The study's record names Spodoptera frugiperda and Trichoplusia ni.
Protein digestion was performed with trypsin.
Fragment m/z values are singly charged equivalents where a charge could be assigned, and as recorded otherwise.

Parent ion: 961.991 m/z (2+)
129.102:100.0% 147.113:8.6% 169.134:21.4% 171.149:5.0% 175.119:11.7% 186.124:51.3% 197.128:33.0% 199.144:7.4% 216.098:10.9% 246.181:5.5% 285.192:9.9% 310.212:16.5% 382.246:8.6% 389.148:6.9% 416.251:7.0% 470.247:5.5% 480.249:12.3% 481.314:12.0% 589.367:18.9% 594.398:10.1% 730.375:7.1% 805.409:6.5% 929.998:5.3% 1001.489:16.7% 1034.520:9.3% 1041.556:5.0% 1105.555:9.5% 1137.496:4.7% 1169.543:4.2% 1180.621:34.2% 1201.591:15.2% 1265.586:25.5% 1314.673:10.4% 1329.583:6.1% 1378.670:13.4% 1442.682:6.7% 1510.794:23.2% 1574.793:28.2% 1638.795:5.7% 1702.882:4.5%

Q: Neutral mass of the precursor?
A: A neutral mass of 1921.967 Da follows from (m/z − 1.00728) × 2.

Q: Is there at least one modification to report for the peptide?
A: Yes. Modification entry: carbamidomethylation on C7, oxidation on M11 and oxidation on M15.

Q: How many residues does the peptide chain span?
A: Length: 17 residues.

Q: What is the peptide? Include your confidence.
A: VGKPVIC[Carbamidomethyl]ATQM[Oxidation]LESM[Oxidation]VK
ID confidence: very high, 99%
Other possibilities: n/a

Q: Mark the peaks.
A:
129.102: a2
1574.793: y14-CH4SO
1265.586: y11-CH4SO
310.212: int PVI
1378.670: y12-CH4SO
480.249: y4
481.314: b5
594.398: b6
285.192: b3
1105.555: y10-CH4SO
1034.520: y9-CH4SO
382.246: b4
147.113: y1
416.251: y4-CH4SO
1442.682: y12
805.409: y7-CH4SO
1329.583: y11
1638.795: y14
246.181: y2
929.998: prec-CH4SO 2+
1702.882: y15-CH4SO
1169.543: y10

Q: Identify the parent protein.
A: Pyruvate kinase (LOC118281561, A0A2H1V6Z8, Spodoptera frugiperda), residues 325 to 341.